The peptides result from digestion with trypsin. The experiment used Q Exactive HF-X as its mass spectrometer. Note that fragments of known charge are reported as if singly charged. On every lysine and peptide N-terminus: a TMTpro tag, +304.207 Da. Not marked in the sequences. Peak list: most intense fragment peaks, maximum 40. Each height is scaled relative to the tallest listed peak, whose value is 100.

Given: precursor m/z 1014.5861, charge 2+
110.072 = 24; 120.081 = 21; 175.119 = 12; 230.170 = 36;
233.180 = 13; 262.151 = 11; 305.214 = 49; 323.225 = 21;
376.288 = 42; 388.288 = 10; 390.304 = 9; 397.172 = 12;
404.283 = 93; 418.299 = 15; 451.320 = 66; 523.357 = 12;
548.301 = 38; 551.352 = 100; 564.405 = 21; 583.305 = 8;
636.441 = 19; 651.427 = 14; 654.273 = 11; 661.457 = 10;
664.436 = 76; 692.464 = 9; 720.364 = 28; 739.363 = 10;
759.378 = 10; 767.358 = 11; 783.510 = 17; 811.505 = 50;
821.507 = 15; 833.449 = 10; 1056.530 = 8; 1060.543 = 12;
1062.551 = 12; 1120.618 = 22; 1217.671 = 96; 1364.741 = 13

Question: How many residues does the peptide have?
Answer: The peptide is 12 residues long.

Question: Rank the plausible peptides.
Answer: VFIFPPSDEQLK 99%

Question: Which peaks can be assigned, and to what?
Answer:
ion	m/z
immonium F	120.081
intact tag	305.214
a_1	376.288
PPSD internal	397.172
b_1	404.283
y_1	451.320
a_2	523.357
b_2	551.352
y_2	564.405
a_3	636.441
PPSDEQ internal	654.273
b_3	664.436
y_3	692.464
a_4	783.510
b_4	811.505
y_4	821.507
y_7	1120.618
y_8	1217.671
y_9	1364.741

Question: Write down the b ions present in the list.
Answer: b1, b2, b3 and b4.